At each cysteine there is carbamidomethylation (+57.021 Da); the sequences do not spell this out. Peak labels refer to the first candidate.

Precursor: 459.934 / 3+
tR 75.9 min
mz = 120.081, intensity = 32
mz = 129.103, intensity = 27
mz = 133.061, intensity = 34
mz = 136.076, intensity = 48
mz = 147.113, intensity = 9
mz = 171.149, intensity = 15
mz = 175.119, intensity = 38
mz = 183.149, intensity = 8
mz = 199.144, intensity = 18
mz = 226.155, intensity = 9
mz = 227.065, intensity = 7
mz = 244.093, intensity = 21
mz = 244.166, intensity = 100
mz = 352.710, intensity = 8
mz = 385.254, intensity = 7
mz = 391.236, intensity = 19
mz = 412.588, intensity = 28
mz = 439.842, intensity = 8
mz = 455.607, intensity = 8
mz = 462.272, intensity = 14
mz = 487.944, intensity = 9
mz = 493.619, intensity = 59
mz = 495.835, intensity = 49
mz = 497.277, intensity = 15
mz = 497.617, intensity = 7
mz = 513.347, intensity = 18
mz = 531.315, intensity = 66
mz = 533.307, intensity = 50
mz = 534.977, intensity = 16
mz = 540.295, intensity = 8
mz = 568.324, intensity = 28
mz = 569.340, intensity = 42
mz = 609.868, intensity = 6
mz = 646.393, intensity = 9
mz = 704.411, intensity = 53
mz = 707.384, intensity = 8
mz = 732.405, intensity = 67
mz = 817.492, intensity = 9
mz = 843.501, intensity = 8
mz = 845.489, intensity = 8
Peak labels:
- 244.166: y2
- 732.405: b6
- 704.411: a6
- 533.307: y5
- 136.076: Y immonium
- 569.340: b5
- 120.081: F immonium
- 129.103: y1-18
- 391.236: y3
- 462.272: y4
- 147.113: y1
- 646.393: y6
- 817.492: a7
- 226.155: y2-18
- 845.489: b7
Candidate: IRIEGYLAAFPK
Match confidence: 99%
Theoretical neutral mass: 1376.7816 Da
Matched intensity: 50%
Backbone bonds with an ion: 7 of 11

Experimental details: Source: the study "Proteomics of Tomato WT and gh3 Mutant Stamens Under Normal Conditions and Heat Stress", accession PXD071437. Sample species: Solanum lycopersicum. Enzyme used for proteolysis: trypsin. The peptides were measured on Q Exactive.